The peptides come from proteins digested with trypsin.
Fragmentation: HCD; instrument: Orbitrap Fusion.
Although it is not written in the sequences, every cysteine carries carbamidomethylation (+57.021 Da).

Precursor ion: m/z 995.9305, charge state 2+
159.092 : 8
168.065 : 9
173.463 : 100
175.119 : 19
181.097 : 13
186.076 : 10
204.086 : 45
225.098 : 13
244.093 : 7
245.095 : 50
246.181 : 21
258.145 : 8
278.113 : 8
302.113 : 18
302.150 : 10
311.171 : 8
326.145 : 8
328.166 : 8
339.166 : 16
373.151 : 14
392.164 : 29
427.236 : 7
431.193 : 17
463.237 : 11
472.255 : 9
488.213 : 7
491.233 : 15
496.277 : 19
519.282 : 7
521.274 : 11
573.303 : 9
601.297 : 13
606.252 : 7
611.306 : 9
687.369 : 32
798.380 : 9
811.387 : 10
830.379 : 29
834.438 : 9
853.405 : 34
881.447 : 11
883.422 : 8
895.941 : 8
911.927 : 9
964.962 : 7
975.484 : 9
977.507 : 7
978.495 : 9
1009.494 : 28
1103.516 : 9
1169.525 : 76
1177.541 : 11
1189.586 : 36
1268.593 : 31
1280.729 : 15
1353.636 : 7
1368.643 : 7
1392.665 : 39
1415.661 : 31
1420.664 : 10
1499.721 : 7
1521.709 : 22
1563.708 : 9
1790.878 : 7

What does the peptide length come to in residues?
Number of residues: 17.

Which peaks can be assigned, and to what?
246.181 [y2]; 392.164 [int. PM(+15.99)F]; 491.233 [int. PM(+15.99)FV]; 496.277 [y4]; 611.306 [y5]; 798.380 [y14-CH4SO++]; 830.379 [y14++]; 853.405 [y7]; 1009.494 [y9]; 1169.525 [y10]; 1268.593 [y11]; 1415.661 [y12]

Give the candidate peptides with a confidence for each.
DDTPM(+15.99)FVCGVNQDSYVK
Conf.: high

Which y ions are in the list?
y2, y4, y5, y7, y9, y10, y11, y12 and y14.

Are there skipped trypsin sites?
None were missed.

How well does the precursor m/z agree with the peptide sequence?
The calculated value is m/z 995.9297, and the resulting error is +0.8 ppm.